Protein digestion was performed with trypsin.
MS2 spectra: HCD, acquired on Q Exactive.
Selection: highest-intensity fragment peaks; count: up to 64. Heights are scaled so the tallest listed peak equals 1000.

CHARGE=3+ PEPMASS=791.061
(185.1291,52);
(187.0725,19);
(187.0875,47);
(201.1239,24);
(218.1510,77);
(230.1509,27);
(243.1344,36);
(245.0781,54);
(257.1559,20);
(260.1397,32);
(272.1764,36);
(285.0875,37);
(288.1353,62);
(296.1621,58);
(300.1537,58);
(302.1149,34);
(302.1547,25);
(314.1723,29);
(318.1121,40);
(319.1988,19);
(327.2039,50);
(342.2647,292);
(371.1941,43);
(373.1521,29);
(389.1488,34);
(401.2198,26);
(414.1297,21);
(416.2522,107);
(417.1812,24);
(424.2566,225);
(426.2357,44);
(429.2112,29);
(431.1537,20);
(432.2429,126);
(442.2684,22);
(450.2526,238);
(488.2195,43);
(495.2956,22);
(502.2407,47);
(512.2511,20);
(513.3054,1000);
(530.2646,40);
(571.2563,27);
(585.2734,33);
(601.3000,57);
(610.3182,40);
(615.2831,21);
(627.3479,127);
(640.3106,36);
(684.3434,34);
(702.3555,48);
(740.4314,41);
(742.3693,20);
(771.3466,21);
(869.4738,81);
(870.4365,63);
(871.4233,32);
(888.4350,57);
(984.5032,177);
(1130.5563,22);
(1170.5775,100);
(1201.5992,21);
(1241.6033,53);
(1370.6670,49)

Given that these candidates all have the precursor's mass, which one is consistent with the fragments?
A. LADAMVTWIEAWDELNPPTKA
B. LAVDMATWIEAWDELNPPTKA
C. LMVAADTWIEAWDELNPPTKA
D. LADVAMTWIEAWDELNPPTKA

Option A.

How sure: secure
Fragment assignments: 185.13 b2, 187.07 AD internal, 201.12 y2-NH3, 218.15 y2, 230.15 TK internal, 243.13 IE internal, 245.08 DE internal, 257.16 y5 2+, 260.14 TW-CO internal, 288.14 TW internal, 296.16 PPT internal, 300.15 b3, 302.11 WD internal, 302.15 AMV internal, 314.17 y6 2+, 318.11 DAM internal, 319.20 y3, 327.20 PTK internal, 371.19 b4, 373.15 AWD internal, 389.15 ADAM internal, 401.22 TWI internal, 416.25 y4, 417.18 DAMV internal, 424.26 PPTK internal, 426.24 y8-H2O 2+, 429.21 WIE internal, 495.30 y5-H2O, 502.24 b5, 513.31 y5, 530.26 TWIE internal, 601.30 b6, 610.32 y6-NH3, 627.35 y6, 684.34 b7-H2O, 702.36 b7, 740.43 y7, 742.37 y13 2+, 869.47 y8, 888.44 b8, 984.50 y9, 1130.56 b10, 1170.58 y10, 1201.60 b11, 1241.60 y11, 1370.67 y12